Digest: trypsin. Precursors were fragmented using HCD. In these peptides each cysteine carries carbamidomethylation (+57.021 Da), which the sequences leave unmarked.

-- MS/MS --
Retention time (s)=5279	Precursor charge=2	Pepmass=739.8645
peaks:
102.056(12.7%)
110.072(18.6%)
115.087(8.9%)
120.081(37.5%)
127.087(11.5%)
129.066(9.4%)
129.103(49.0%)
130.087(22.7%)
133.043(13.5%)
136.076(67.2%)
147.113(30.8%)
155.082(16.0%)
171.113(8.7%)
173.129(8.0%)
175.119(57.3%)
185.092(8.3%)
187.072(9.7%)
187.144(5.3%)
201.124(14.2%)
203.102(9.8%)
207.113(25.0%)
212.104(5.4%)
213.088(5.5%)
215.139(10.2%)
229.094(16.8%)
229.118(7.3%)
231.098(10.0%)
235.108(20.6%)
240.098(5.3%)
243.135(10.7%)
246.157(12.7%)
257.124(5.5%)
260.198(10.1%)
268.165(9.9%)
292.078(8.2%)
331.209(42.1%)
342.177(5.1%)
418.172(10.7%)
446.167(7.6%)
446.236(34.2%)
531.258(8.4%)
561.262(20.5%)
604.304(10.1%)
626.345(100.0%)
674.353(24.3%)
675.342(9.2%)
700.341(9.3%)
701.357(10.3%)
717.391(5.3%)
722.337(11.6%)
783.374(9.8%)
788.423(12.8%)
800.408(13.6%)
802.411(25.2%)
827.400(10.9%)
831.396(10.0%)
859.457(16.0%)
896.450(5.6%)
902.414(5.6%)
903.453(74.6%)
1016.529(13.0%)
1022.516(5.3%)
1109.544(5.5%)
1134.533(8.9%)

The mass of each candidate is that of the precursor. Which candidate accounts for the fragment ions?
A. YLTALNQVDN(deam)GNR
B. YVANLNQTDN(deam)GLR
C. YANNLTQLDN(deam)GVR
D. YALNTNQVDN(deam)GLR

The answer is C, YANNLTQLDN(deam)GVR. Count of matched b and y ions: 1 for A, 2 for B, 9 for C and 4 for D.

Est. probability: 0.99
What each peak is:
* 136.076 = immonium Y
* 175.119 = y1
* 207.113 = a2
* 235.108 = b2
* 331.209 = y3
* 342.177 = int NNL
* 446.167 = b4-NH3
* 446.236 = y4
* 561.262 = y5
* 674.353 = y6
* 802.411 = y7
* 903.453 = y8
* 1016.529 = y9